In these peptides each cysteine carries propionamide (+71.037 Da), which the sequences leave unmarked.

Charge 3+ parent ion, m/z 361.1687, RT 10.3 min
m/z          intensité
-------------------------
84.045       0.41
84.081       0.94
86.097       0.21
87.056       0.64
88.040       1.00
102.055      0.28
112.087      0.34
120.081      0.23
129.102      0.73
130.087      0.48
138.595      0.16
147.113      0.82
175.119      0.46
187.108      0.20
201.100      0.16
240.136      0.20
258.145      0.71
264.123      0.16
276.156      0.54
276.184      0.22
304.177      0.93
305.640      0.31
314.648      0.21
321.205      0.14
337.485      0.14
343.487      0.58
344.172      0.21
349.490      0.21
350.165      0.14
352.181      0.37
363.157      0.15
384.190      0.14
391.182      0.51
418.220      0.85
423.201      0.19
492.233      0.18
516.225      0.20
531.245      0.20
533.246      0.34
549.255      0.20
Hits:
- RFNDGTDEK - 0.99
Chemical formula: C44H68N14O18; Theoretical neutral mass: 1080.4836 Da; Precursor error: +0.6 ppm; Cleavages seen: 7 of 8; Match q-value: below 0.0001; Species: Bos taurus
What each peak is: 147.113 -> y1, 276.156 -> y2, 391.182 -> y3, 492.233 -> y4, 549.255 -> y5, 304.177 -> b2, 418.220 -> b3, 533.246 -> b4, 129.102 -> y1-H2O, 130.087 -> y1-NH3, 258.145 -> y2-H2O, 531.245 -> y5-H2O, 201.100 -> b3-NH3 2+, 516.225 -> b4-NH3, 276.184 -> a2, 84.045 -> Imm-E-H2O, 84.081 -> Imm-K-NH3, 87.056 -> Imm-N, 88.040 -> Imm-D, 102.055 -> Imm-E, 112.087 -> Imm-R-NH3, 120.081 -> Imm-F

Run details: Derived from Bos taurus. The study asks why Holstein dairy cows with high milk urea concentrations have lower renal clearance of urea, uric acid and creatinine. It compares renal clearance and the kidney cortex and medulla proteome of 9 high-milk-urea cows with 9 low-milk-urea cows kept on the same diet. The sample: strain: German Holstein; material: kidney cortex and medulla; medium: total mixed ration, 15% crude protein. Proteins were subjected to digestion with trypsin. Spectra from Q Exactive HF.